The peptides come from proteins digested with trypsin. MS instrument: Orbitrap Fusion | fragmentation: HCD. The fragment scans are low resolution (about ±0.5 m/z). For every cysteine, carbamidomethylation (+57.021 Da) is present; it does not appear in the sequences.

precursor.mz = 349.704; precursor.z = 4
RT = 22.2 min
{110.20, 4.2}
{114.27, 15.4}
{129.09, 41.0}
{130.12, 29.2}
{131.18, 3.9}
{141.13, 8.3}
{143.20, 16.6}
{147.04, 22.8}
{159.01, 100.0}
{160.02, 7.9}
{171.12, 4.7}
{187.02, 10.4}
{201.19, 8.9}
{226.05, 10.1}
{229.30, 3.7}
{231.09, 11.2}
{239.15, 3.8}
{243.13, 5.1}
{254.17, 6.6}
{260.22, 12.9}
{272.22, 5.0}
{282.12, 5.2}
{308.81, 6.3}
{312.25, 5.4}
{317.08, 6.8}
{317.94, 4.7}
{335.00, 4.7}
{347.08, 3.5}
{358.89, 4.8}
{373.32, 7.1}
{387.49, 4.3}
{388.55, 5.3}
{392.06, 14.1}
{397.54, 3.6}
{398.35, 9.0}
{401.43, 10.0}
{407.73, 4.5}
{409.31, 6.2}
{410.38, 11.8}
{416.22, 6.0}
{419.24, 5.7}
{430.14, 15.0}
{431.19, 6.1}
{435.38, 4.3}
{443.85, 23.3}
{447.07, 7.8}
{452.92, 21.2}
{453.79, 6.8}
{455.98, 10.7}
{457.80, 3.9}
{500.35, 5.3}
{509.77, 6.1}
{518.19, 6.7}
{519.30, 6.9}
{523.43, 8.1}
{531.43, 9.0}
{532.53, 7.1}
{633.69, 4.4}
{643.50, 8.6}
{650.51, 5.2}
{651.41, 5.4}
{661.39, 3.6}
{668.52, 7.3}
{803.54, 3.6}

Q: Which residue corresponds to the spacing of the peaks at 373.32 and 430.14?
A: The gap is 56.82, which matches glycine (G), residue mass 57.02.

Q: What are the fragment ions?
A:
147.04 → y1 +K
260.22 → y2 +L
373.32 → y3 +I
430.14 → y4 +G
531.43 → y5 +T
455.98 → y8²⁺ +NKH
187.02 → b2 +SV
129.09 → y1-H2O
159.01 → a2
431.19 → y4 iso1

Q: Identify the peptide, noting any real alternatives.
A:
  SVEGINKHTGILK, high, 99%